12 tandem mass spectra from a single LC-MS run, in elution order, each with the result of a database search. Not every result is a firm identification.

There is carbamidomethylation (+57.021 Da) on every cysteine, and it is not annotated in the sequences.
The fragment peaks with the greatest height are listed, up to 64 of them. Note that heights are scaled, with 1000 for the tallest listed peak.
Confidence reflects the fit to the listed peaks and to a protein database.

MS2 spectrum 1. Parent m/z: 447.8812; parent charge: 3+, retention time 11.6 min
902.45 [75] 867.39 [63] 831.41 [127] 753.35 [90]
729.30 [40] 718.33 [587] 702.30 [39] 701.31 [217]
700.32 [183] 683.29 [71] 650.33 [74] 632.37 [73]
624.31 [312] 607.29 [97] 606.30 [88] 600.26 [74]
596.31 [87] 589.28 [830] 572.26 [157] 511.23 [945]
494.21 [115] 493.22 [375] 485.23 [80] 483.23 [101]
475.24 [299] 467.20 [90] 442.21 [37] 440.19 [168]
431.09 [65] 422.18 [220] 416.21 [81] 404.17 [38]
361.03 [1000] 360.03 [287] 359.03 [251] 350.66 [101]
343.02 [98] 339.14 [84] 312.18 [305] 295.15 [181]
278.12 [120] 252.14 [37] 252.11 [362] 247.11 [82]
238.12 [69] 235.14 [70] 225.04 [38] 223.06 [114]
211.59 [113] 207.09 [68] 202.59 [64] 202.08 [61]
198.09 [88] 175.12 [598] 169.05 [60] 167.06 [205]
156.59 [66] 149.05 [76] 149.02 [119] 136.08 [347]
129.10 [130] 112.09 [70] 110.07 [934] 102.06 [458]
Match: no peptide assigned
Observed mass: 1340.622 Da

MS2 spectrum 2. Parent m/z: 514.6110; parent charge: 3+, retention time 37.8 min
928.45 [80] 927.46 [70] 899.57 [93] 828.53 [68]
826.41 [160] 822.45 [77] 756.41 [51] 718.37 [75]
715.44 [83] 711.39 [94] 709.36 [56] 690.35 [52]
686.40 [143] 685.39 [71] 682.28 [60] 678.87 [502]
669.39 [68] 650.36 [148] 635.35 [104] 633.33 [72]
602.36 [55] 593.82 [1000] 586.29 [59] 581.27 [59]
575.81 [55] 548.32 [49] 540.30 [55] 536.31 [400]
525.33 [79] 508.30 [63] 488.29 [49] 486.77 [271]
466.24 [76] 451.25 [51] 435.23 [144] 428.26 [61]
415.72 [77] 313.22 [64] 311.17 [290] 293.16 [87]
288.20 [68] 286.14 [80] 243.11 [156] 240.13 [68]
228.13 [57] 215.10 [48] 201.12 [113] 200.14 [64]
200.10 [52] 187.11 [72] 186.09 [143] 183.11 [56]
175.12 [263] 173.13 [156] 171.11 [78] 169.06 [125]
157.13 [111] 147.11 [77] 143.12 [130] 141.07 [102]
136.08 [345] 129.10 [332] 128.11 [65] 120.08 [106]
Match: no confident match
Observed mass: 1540.811 Da

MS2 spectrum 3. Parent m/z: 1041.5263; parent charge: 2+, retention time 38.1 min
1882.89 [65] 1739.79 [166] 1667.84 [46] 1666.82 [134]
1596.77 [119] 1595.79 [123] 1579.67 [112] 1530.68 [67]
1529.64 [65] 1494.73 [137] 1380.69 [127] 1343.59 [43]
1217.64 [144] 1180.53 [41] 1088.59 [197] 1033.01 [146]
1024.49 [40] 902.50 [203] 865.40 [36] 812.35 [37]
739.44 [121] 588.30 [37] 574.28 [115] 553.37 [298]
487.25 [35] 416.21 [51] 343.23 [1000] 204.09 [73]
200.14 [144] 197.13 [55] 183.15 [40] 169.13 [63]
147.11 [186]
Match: unassigned
Observed mass: 2081.038 Da

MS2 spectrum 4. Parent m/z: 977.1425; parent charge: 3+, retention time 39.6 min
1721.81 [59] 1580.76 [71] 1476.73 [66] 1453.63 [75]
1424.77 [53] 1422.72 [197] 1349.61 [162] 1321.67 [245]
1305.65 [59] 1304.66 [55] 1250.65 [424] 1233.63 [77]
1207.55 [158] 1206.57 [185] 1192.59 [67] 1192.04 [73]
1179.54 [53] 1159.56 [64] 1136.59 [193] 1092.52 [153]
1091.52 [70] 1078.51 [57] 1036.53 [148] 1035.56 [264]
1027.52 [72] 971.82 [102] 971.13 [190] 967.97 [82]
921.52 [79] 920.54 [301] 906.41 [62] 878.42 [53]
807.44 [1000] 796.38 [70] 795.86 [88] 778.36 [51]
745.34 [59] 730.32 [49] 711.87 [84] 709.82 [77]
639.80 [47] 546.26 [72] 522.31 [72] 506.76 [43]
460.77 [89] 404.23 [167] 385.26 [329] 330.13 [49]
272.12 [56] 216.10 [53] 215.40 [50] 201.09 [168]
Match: EAAEQ[+0.9840]SLKGYEAASATANTDLPSTHPIR - fairly confident, 90%
Mods: deamidation on Q5 | Precursor error: -1.5 ppm | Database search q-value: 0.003 | Observed mass: 2928.406 Da
Interpreted peaks: y7 (807.44), y11 (1250.65), y3 (385.26), y8 (920.54), y9 (1035.56), y12 (1321.67), y13 (1422.72), y10 (1136.59), precursor-18^3 (971.13), b2 (201.09), y7^2 (404.23), b13 (1349.61), b11 (1207.55), y8^2 (460.77), b16-18^2 (795.86), y13^2 (711.87), y11-17 (1233.63), b14-18^2 (709.82), y4 (522.31), y14-17 (1476.73), b15-18^2 (745.34), b10 (1078.51), b3 (272.12), y12-17 (1304.66), int(NT) (216.10), a11 (1179.54), int(AEQ[+0.9840]) (330.13), b7 (730.32), b12^2 (639.80)

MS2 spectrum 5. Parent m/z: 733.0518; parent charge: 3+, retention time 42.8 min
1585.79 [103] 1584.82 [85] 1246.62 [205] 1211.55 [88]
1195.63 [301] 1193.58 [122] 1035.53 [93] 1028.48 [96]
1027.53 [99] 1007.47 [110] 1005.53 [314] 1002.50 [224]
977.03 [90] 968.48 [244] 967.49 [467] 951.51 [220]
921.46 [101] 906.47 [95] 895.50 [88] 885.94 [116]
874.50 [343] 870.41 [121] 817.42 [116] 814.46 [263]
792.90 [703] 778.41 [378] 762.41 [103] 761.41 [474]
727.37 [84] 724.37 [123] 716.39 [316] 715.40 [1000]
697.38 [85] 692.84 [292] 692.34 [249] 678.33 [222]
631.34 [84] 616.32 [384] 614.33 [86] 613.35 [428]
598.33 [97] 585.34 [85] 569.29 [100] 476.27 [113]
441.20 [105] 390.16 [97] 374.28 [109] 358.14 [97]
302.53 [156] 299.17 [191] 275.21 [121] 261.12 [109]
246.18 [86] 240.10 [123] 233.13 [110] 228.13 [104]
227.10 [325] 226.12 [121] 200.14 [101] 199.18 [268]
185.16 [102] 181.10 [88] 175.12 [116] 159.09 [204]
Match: no peptide assigned
Observed mass: 2196.134 Da

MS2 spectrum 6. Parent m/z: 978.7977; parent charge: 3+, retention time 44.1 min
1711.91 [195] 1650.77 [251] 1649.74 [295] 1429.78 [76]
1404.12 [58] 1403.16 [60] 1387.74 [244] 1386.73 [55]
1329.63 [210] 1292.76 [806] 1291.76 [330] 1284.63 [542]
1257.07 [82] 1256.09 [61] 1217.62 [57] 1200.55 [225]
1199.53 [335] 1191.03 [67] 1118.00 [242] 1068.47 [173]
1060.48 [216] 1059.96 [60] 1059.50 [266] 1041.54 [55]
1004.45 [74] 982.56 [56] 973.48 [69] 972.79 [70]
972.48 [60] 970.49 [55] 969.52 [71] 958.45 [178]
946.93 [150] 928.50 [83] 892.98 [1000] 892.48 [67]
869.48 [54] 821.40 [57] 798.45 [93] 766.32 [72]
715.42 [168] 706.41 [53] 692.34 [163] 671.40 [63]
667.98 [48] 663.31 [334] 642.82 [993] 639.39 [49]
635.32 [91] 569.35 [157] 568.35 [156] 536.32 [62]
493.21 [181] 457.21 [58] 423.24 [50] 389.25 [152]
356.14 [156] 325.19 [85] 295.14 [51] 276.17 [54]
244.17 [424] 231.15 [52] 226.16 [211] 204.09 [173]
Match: KFFIYVQDYNESDPKTHEGMDLTR as its M+1 isotope - confident, 99%
Mods: none | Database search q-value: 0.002 | Observed mass: 2933.371 Da (M+1 peak)
Interpreted peaks: y11^2 (642.82), y11 (1284.63), y20^2 (1199.53), b13 (1649.74), y9 (1059.50), y19^2 (1118.00), int(PK) (226.16), b22^2 (1329.63), y8 (958.45), y18^2 (1068.47), y6 (692.34), y3 (389.25), y16^2 (946.93), b6 (798.45), y5 (635.32), y17^2 (1004.45), precursor-17^3 (972.79), y20-17^2 (1191.03), b4 (536.32), y21^2 (1256.09), y23^2 (1403.16), y18-17^2 (1059.96), precursor-18^3 (972.48), b8 (1041.54), b2 (276.17), int(FF) (295.14), b3 (423.24)

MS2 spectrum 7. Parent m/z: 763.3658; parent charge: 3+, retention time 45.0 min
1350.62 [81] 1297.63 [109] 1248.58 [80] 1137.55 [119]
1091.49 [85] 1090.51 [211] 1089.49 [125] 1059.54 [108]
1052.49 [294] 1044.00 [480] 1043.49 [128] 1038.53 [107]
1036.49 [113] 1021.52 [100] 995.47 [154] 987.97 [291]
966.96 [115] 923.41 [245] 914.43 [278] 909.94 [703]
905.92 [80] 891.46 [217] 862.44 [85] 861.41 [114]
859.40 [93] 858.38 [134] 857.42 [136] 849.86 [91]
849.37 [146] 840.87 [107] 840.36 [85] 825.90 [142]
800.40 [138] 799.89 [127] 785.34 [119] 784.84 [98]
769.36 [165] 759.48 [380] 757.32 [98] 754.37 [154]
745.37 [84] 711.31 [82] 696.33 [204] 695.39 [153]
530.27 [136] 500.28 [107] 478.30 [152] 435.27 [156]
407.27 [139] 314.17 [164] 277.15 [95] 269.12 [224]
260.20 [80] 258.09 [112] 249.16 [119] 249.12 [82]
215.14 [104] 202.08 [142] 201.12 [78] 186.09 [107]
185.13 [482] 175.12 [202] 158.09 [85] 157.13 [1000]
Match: AIEFNDYCHSHQ[+0.9840]PPIAFIK - fairly confident, 85%
Mods: deamidation on Q12 | Precursor error: +1.0 ppm | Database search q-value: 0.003 | Observed mass: 2287.076 Da
Interpreted peaks: a2 (157.13), b2 (185.13), y17^2 (1052.49), y16^2 (987.97), y15^2 (914.43), b3 (314.17), y4 (478.30), b14^2 (849.37), y3 (407.27), y14^2 (857.42), y17-18^2 (1043.49), y13^2 (799.89), b14-18^2 (840.36), y15-17^2 (905.92), y2 (260.20)

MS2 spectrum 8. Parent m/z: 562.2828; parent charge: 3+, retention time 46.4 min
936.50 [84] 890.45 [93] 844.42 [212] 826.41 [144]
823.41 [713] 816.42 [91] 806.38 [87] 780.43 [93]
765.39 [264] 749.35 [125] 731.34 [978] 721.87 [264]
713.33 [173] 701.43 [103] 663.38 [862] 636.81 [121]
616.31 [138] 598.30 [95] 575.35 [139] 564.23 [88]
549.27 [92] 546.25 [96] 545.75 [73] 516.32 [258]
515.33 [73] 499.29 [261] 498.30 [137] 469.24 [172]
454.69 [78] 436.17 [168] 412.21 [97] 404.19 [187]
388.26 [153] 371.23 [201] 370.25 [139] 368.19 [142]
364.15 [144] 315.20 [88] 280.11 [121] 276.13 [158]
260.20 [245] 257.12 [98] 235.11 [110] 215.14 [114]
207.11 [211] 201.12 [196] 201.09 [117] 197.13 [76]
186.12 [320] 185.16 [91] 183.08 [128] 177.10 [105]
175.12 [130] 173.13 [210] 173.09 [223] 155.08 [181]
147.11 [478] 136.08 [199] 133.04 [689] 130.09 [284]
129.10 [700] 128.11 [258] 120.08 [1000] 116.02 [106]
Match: no reliable match
Observed mass: 1683.827 Da

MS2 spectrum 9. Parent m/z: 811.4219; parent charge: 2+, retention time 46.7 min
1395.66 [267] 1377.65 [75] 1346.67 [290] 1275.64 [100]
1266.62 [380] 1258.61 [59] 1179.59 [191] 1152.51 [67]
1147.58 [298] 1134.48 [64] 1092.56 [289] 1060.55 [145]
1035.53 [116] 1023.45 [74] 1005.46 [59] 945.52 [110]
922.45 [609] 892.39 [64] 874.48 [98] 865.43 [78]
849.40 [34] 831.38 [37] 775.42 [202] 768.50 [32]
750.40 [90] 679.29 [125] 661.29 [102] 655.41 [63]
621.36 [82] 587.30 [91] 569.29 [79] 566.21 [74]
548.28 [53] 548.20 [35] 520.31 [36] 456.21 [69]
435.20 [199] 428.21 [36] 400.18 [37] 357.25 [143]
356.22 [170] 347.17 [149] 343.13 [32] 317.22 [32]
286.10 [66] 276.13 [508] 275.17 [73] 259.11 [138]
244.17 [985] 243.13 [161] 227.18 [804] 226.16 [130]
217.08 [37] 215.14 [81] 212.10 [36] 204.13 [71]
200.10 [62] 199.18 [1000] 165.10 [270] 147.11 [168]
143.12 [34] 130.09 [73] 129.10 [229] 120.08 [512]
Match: no peptide assigned
Observed mass: 1620.829 Da

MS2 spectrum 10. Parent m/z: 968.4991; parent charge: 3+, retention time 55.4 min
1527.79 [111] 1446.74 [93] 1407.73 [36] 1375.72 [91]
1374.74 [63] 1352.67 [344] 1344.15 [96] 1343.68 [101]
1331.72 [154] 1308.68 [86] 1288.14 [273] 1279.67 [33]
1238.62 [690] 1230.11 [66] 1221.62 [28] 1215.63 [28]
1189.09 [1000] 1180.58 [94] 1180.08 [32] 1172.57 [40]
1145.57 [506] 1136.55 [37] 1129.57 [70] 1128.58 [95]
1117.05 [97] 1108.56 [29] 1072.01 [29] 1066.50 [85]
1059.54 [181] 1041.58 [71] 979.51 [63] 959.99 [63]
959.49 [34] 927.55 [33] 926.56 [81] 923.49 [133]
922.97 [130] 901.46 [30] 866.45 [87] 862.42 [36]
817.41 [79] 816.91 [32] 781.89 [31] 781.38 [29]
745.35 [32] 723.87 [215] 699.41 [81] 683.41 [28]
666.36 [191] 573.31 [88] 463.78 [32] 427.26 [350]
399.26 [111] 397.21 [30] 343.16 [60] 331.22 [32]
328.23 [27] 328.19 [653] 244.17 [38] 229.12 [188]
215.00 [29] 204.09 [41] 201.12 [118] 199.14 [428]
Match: VVEVVSGDCIVVADDSIPYGSPLAERR as its M+1 isotope - fairly confident, 90%
Mods: only the fixed ones | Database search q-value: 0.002 | Observed mass: 2902.475 Da (M+1 peak)
Interpreted peaks: y22^2 (1189.09), y23^2 (1238.62), b3 (328.19), y21^2 (1145.57), b2 (199.14), b4 (427.26), y25^2 (1352.67), y24^2 (1288.14), int(VE) (229.12), y19^2 (1059.54), y17^2 (922.97), int(SI) (201.12), a4 (399.26), y25-18^2 (1343.68), y20^2 (1117.05), y25-17^2 (1344.15), y10-17 (1128.58), y22-17^2 (1180.58), y10^2 (573.31), y23-17^2 (1230.11), y18^2 (979.51), y21-18^2 (1136.55), y22-18^2 (1180.08), y2 (331.22)

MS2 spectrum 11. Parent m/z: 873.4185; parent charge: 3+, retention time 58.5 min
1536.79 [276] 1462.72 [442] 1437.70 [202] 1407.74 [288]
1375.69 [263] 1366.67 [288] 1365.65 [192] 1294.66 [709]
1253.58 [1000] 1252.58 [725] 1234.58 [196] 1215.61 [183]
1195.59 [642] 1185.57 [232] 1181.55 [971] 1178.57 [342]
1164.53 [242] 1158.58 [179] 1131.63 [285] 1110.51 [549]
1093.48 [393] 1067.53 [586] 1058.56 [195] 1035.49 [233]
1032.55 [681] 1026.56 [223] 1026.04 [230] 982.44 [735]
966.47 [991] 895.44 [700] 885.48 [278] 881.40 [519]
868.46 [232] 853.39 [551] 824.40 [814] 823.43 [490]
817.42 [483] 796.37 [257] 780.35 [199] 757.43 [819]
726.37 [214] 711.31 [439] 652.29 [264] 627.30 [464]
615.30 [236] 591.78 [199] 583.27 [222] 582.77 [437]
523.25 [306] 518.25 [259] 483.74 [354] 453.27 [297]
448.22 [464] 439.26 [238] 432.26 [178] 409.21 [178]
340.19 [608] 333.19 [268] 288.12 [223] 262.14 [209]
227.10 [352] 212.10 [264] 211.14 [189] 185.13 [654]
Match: VHDDMLLAASEALAAQVTEEHFAK, carrying a sodium ion in place of a proton (+21.982 Da) at an undetermined site - tentative, 40%
Observed mass: 2617.234 Da
Interpreted peaks: b12 (1253.58), b9 (966.47), y10 (1181.55), b7 (824.40), y8 (982.44), y11 (1252.58), b8 (895.44), int(LA) (185.13), y20-18^2 (1067.53), y9 (1110.51), b12^2 (627.30), b8^2 (448.22), b6 (711.31), b11-18^2 (582.77), y9-17 (1093.48), b9^2 (483.74), b13 (1366.67), b10-18^2 (518.25), b11-18 (1164.53), b10-18 (1035.49), int(ASE) (288.12), b14 (1437.70), b11^2 (591.78), y11-18 (1234.58), y12 (1365.65)

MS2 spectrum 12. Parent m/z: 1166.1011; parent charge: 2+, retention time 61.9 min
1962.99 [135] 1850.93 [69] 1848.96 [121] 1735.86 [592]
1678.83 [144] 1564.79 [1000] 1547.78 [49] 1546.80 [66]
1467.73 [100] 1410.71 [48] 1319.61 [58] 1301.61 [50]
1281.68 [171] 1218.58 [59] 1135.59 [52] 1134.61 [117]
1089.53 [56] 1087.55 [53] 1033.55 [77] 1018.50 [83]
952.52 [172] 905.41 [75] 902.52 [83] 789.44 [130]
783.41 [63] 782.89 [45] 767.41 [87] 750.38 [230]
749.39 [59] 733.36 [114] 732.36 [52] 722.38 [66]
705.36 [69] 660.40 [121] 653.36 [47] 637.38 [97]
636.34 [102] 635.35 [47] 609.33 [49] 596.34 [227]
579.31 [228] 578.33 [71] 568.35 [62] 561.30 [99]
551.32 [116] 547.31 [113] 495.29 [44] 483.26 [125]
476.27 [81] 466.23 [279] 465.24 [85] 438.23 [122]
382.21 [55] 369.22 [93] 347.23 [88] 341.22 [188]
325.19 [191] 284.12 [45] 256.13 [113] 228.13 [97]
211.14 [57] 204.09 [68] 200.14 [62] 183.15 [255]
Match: TGPINLGNPGEFTMLELAETVK - tentative, 50%; alternatively TGPINIGNPGEFTMLELAETVK - tentative, 50%
These differ only by I and L, which have the same mass.
Observed mass: 2330.188 Da
Interpreted peaks (best match): y14 (1564.79), y16 (1735.86), b5-17 (466.23), int(PI-28) (183.15), b8-17 (750.38), b6-17 (579.31), b6 (596.34), int(PIN) (325.19), a4 (341.22), y11 (1281.68), y15 (1678.83), y18 (1962.99), y7 (789.44), b5 (483.26), y6 (660.40), y17 (1848.96), y10 (1134.61), b3 (256.13), y5 (547.31), b7-17 (636.34), y13 (1467.73), a3 (228.13), b4 (369.22), y3 (347.23), b8 (767.41), b5-18 (465.24), y8 (902.52), y4 (476.27), y9 (1033.55), b6-18 (578.33), y14-18 (1546.80), a6 (568.35), b8-18 (749.39), int(PI) (211.14), int(GPIN) (382.21), y14-17 (1547.78), y12 (1410.71), b7 (653.36), b7-18 (635.35), int(PGE) (284.12), y14^2 (782.89), int(PINLG) (495.29)

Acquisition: Enzyme used for proteolysis: trypsin. These spectra were measured on Q Exactive HF.